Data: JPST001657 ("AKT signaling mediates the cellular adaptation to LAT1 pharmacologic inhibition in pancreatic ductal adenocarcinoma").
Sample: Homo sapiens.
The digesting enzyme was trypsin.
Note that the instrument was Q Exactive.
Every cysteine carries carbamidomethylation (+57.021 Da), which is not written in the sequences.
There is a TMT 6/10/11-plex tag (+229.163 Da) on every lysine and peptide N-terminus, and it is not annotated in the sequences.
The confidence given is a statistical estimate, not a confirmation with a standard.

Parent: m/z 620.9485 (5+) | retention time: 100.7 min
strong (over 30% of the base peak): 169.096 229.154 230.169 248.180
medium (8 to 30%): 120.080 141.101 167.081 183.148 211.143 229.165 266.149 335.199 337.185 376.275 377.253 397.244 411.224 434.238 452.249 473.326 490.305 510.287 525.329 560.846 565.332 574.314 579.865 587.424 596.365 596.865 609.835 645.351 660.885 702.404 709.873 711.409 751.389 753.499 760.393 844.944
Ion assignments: y(2) +PL 229.154 | y(4) +PA 397.244 | y(6) +PA 565.332 | b(1) +K 587.424 | b(5)++ 510.287 | b(6)++ +Q 574.314 | b(7)++ +A 609.835 | b(8)++ +A 645.351 | b(9)++ +E 709.873 | b(10)++ +T 760.393 | y(2)-H2O 211.143 | b(3)-H3PO4 753.499 | b(3)-H3PO4++ 377.253 | b(6)-H3PO4++ 525.329 | b(7)-H3PO4++ 560.846 | b(8)-H3PO4++ 596.365 | b(9)-H3PO4++ 660.885 | b(10)-H3PO4++ 711.409 | b(10)-H2O++ 751.389 | int PA-CO 141.101 | int PA 169.096 | int PAP 266.149 | int PAPA 337.185 | int PALE 411.224 | int PAPAP 434.238 | int PSVPA 452.249 | whole tag 230.169 | b(8)-H3PO4++ isotope 596.865
What it could be: {"KPS[Phospho]PAQAAETPALELPLPSVPAPAPL": 0.90}
Modified residues: phosphorylation on S3
Molecular formula: C134[13C]8H233N30[15N]2O42P
Error: +1.1 ppm
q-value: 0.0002
Protein match: Negative elongation factor B (NELFB, Q8WX92)
Species: Homo sapiens
Order taken from the database: P2-A5, P11-V20, P21-A22, P23-A24, P25-L26